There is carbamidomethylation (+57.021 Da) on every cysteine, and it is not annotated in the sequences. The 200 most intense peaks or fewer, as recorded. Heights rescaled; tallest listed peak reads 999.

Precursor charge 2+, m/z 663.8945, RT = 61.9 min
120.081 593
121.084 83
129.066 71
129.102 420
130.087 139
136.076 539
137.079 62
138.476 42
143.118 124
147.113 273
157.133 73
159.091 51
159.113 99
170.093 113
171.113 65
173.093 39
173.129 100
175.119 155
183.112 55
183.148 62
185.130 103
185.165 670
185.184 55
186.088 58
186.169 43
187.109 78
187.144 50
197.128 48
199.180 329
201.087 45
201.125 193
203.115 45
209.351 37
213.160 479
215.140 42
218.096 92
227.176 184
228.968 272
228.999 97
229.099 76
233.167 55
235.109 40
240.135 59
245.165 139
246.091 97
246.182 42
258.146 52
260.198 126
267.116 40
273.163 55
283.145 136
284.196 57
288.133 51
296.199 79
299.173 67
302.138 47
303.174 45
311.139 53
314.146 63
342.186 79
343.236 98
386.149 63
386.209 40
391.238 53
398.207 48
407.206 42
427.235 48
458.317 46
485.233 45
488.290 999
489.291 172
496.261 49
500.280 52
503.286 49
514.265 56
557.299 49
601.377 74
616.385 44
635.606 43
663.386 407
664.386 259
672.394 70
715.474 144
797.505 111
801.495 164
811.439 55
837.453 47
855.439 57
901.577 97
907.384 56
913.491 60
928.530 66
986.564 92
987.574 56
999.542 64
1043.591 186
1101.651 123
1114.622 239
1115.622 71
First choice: VLAGGQSLIPMLK
Estimated confidence: high, 99%
Modified residues: none; Chemical formula: C60H107N15O16S; Mass error: +0.3 ppm; Residues the ladder does not order: V1-L2, G5-Q6, S7-L8
Peak assignments: y1 at 147.113, y2 at 260.198, y3 at 391.238, y4 at 488.290, y5 at 601.377, y7 at 801.495, y9 at 986.564, y10 at 1043.591, y11 at 1114.622, b2 at 213.160, b3 at 284.196, y1-H2O at 129.102, y1-NH3 at 130.087, a2 at 185.165, int. AGG at 186.088, int. LAGG at 299.173, int. AGGQ at 314.146, int. IPM at 342.186, a2 M+1 at 186.169, y4 M+1 at 489.291, y9 M+1 at 987.574, y11 M+1 at 1115.622

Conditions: Conditions of this sample: organism: Metallosphaera javensis; material: whole cells; treatment: none (host monoculture). Cleaved with trypsin. Instrument and fragmentation method: Orbitrap Exploris 480, HCD.